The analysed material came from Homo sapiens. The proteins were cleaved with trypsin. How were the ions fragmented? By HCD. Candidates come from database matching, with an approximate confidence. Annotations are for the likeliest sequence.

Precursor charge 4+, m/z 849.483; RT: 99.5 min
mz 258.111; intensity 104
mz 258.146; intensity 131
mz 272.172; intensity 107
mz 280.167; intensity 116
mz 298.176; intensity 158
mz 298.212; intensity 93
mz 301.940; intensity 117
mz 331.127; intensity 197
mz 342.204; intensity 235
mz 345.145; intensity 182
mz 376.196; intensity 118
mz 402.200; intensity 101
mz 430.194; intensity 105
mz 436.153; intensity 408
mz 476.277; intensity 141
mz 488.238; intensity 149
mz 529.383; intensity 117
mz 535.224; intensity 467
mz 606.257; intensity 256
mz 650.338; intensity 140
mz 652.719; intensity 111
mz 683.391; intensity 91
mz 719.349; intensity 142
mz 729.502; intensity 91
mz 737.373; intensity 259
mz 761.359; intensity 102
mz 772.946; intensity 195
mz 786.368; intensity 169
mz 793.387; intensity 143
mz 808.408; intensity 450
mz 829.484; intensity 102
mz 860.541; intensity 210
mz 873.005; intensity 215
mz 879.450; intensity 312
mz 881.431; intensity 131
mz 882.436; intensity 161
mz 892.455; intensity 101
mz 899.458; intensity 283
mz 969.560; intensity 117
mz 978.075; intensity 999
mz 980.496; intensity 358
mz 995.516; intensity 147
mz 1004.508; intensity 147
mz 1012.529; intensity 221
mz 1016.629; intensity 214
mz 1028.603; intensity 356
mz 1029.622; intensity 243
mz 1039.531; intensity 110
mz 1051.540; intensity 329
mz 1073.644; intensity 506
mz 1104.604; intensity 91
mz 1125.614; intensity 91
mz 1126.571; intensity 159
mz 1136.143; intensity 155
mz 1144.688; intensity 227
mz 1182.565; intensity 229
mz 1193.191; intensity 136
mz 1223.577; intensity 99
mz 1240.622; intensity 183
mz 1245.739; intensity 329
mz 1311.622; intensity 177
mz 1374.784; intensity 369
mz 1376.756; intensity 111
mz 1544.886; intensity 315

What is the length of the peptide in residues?
Residues: 32.

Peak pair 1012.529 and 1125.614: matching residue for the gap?
The gap is 113.085, which matches leucine or isoleucine (L/I), residue mass 113.084.

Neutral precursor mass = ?
M = (m/z − 1.00728) × 4 = 3393.903 Da.

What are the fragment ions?
  529.383 y4
  729.502 y6
  860.541 y7
  1016.629 y9
  1073.644 y10
  1144.688 y11
  1245.739 y12
  1374.784 y13
  1544.886 y15
  772.946 y15^2
  829.484 y16^2
  873.005 y17^2
  978.075 y19^2
  1028.603 y20^2
  331.127 b3
  430.194 b4
  786.368 b7
  899.458 b8
  1012.529 b9
  1125.614 b10
  969.560 y19-NH3^2
  881.431 b8-H2O
  882.436 b8-NH3
  995.516 b9-NH3
  402.200 a4
  258.146 internal SLG
  280.167 internal VTP-H2O
  298.176 internal VTP
  342.204 internal DLL

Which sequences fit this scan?
SENVQDLLLLDVTPLSLGIETAGGVMTVLIKR [90%]